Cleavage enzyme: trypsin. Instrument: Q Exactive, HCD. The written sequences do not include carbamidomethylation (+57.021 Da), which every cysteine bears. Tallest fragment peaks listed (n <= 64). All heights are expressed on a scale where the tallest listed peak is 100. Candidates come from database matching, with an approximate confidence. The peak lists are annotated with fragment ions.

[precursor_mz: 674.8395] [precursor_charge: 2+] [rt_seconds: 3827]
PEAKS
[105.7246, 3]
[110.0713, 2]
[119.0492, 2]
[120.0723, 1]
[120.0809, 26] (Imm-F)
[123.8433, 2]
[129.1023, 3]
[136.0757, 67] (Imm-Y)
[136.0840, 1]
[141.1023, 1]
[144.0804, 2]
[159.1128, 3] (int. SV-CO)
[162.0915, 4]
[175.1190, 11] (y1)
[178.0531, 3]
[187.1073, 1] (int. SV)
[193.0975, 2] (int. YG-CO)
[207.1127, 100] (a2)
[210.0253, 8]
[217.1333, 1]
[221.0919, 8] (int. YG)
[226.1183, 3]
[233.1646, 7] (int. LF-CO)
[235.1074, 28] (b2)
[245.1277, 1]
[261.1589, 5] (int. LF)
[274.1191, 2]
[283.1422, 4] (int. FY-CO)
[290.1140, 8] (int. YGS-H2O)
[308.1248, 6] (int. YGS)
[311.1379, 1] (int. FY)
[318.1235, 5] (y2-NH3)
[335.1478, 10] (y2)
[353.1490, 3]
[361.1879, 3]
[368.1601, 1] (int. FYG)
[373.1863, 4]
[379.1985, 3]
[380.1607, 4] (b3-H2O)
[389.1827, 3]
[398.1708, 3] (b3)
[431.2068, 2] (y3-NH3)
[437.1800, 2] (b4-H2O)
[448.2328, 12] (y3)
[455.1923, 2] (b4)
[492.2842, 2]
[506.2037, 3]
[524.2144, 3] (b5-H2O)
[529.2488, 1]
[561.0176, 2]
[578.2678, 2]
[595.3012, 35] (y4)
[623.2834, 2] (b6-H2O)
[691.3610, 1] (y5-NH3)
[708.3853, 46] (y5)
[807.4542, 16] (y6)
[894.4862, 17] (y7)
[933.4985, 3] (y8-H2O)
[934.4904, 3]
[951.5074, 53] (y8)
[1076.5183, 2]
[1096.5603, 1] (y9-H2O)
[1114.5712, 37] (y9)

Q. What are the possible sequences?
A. SFYGSVLFLCR (confident, 99%)

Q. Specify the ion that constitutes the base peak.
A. At m/z 207.1127: a2, corresponding to the first 2 residues (SF), charge 1+, minus CO.

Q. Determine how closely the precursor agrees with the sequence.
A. The deviation from the calculated m/z of 674.8395 is -0.1 ppm.

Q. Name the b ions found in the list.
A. b2, b3 and b4.

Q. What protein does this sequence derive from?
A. Fatty acid synthase (FASN, A0ABI7YDG3), residues 1550 to 1560.